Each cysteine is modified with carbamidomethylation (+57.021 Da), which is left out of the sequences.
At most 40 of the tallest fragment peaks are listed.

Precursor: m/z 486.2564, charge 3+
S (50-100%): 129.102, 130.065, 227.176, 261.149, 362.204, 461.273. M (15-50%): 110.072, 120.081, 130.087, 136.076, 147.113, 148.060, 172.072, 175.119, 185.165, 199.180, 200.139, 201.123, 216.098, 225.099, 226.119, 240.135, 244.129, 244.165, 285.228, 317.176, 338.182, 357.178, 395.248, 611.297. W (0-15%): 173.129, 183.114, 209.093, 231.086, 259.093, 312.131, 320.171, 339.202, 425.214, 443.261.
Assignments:
110.072 Imm-H
129.102 y1-H2O
130.087 y1-NH3
147.113 y1
173.129 a2
183.114 b2-H2O
201.123 b2
244.129 y2-NH3
312.131 internal SHS
320.171 b3-H2O
338.182 b3
362.204 y3
425.214 b4
443.261 y4-H2O
461.273 y4
611.297 b5
Ranked matches:
1. ISHSWTGNLVTNK: 99%
Mods: none; Calculated mass: 1455.7470 Da; Error: +0.2 ppm; Matched intensity: 44%; Bonds covered: 7 of 12; Source protein: Leukotriene A-4 hydrolase (Lta4h, P24527); Measured neutral mass: 1455.747 Da; Cleavage: one end was not made by the enzyme; Order taken from the database: I1-S2, T6-L9, T11-N12

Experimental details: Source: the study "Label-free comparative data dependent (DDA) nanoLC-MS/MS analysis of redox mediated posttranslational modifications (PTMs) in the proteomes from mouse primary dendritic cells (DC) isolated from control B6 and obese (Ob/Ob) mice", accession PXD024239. Organism(s): Mus musculus. The proteins had been digested by trypsin. Mass spectrometer: Q Exactive HF.